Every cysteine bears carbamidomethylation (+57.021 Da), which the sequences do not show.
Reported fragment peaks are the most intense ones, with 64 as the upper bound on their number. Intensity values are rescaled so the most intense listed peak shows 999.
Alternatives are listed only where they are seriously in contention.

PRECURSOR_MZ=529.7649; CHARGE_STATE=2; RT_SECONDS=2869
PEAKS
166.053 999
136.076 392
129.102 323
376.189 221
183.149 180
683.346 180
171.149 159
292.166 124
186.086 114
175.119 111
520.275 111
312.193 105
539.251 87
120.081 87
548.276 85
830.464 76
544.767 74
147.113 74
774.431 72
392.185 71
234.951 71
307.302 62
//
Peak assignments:
y1	166.053
y3	376.189
y4	539.251
b2	292.166
b4	520.275
b5	683.346
y3-CH4SO	312.193
Imm-Y	136.076
Leading candidate: YKVEYPIM[+15.9949]
Posterior probability: 98%
Lower-ranked matches: none in contention
Modified residues: oxidation on M8; Calculated monoisotopic mass: 1057.5154 Da; Precursor error: -0.2 ppm; Backbone bonds with an ion: 4 of 7; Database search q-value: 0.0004; Protein: Glutathione S-transferase 3, mitochondrial (MGST3, O14880); Peptide ends: one end was not made by the enzyme; Residues the ladder does not order: Y1-K2, V3-E4, P6-I7

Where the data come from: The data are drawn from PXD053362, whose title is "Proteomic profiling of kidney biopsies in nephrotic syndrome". Sample from Homo sapiens. Sample conditions: material: laser-microdissected kidney biopsy tissue (FFPE); clinical group: idiopathic nephrotic syndrome. The proteins had been digested by trypsin. MS/MS on Orbitrap Exploris 480, fragmentation by HCD.